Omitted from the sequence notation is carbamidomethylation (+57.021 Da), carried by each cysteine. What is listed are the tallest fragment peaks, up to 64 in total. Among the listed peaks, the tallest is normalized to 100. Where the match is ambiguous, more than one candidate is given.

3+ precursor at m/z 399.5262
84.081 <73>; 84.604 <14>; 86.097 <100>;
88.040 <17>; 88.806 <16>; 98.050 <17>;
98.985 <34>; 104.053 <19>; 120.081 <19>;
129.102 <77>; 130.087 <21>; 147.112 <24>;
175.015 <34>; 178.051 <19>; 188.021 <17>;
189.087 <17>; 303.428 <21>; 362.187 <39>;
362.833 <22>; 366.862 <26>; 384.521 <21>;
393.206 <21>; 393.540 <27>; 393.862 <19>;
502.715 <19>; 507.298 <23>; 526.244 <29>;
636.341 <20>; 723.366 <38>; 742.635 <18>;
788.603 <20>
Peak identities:
84.081 → Imm-K-NH3
86.097 → Imm-L/I
88.040 → a1
104.053 → Imm-M
129.102 → y1-H2O
130.087 → y1-NH3
147.112 → y1
362.187 → y6++
507.298 → y4
636.341 → y5
723.366 → y6
Likeliest peptide: DNMLSEMTKK, probability 90%
Mods: none
Formula: C48H85N13O18S2
Mass error: -0.8 ppm
Bond coverage: 4 of 9
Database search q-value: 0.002
Protein's organism: Bacillus atrophaeus
Residues the ladder does not order: D1-L4, M7-K9

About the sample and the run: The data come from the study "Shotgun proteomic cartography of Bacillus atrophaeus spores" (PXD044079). Organism: Bacillus atrophaeus ATCC 9372. The sample: strain: ATCC 9372; material: spores; extract: SDS-PAGE single band, trypsin digest. The proteins underwent trypsin digestion. Measurements were performed with Q Exactive HF as the instrument.